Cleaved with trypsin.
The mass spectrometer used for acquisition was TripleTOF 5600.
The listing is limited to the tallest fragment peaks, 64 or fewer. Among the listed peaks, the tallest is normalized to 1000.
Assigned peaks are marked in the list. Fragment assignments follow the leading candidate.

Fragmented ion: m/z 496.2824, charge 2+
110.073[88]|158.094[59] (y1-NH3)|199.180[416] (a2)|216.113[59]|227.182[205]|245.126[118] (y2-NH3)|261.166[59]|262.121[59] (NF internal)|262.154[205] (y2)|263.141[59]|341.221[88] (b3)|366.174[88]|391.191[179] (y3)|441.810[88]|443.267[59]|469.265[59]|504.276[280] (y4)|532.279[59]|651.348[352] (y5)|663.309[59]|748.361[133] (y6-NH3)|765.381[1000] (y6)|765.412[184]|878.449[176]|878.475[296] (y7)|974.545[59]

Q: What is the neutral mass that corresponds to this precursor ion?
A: The value is 990.550 Da, the product of (m/z − 1.00728) and 2.

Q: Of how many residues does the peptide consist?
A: Residue count: 8.

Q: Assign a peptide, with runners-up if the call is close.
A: LLNFLESR (near certain)

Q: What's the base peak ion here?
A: m/z 765.381 is due to y6, that is, the last 6 residues (NFLESR), charge 1+.